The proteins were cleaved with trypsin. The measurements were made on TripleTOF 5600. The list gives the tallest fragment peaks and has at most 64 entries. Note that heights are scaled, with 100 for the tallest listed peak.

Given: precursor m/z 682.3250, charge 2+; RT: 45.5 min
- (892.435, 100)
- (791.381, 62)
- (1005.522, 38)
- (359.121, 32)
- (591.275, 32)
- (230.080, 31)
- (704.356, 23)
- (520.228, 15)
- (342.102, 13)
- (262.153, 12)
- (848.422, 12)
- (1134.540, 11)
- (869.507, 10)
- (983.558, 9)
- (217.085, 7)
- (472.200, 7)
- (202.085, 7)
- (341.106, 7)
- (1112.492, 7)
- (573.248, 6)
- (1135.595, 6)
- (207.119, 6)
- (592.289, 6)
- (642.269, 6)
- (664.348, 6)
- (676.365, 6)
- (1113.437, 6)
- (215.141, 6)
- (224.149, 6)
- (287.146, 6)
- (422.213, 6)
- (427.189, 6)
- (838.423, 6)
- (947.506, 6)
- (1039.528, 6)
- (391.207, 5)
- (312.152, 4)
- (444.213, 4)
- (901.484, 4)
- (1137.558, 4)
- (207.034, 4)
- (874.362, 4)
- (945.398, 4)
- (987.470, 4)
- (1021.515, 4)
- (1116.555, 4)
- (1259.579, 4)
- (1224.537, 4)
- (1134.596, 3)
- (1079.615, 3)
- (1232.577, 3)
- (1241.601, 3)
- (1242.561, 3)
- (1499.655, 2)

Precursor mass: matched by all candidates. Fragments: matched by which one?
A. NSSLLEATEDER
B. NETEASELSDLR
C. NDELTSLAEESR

NDELTSLAEESR, option C. Ion matches (b and y): 1 for A, 1 for B and 11 for C.

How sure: 99%
Ion assignments: a(2) (202.085) | b(2) (230.080) | y(2) (262.153) | b(3)-H2O (341.106) | b(3) (359.121) | b(4) (472.200) | y(4) (520.228) | b(5) (573.248) | y(5) (591.275) | b(6)-H2O (642.269) | y(6) (704.356) | y(7) (791.381) | y(8) (892.435) | y(9) (1005.522) | y(10)-H2O (1116.555) | y(11)-NH3 (1232.577)